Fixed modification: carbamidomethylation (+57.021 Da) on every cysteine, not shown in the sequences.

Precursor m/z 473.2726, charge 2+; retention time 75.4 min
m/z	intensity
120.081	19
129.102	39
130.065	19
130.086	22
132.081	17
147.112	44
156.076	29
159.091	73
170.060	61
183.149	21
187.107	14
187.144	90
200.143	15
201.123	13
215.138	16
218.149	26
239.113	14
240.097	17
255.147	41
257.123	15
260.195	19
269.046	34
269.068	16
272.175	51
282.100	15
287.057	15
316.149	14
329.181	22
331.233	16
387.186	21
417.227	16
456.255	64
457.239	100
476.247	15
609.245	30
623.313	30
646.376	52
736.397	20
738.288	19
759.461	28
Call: WLSVEALK (very strong, 99%)
Precursor mass error: -2.6 ppm | Matched intensity: 32% | Backbone bonds with an ion: 5 of 7 | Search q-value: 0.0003 | Protein match: MICOS complex subunit MIC60 (IMMT, Q16891) | Protein positions: 570-577 | Precursor neutral mass: 944.531 Da | Cleavage: one end was not made by the enzyme
Peak annotations:
129.102: y1-H2O
130.086: y1-NH3
147.112: y1
159.091: imm W
260.195: y2
272.175: a2
316.149: SVE internal
331.233: y3
387.186: SVEA internal
646.376: y6
759.461: y7

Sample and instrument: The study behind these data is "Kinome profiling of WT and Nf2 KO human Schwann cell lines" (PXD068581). The sample was prepared from Homo sapiens. Experimental condition: strain: hTERT ipn02.3 2lambda Schwann cell line; material: cultured Schwann cells; genotype: NF2 knockout; clone: NF2 knockout clone 3; medium: DMEM with 10% fetal bovine serum; extract: multiplexed kinase inhibitor bead (MIB) enrichment. Enzymatic digestion was performed using trypsin. Spectra were acquired by HCD fragmentation; the instrument was Q Exactive HF.